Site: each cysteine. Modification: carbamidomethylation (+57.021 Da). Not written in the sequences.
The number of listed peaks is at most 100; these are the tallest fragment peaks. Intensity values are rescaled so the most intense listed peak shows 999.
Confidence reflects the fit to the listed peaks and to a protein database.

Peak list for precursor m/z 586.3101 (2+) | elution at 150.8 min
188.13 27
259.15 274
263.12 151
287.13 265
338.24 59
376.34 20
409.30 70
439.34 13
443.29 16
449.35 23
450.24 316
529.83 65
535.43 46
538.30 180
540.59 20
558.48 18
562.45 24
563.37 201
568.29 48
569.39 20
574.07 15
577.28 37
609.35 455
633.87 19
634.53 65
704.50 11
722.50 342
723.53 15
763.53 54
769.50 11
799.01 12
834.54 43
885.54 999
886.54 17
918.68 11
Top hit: (+26)-LFYLAEAYR
Posterior probability: 75%
Not ruled out: other [25%]
Peak assignments: 338.24 is y2 +YR; 409.30 is y3 +A; 538.30 is y4 +E; 609.35 is y5 +A; 722.50 is y6 +L; 885.54 is y7 +Y; 287.13 is b2 +(+26)-LF; 450.24 is b3 +Y; 563.37 is b4 +L; 634.53 is b5 +A; 763.53 is b6 +E; 834.54 is b7 +A; 259.15 is a2; 535.43 is a4; 577.28 is p-H2O++; 723.53 is y6 M+1; 886.54 is y7 M+1

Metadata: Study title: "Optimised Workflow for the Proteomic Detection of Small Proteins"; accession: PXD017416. The biological material was derived from Bacillus subtilis subsp. subtilis str. 168. Sample conditions: strain: 168 trp+; material: cells; extract: trypsin digest; method: LTQ Orbitrap Elite, CID. The protein sample was treated with trypsin for digestion. Fragmentation technique: CID. Expect fragment mass errors of up to 0.5 m/z.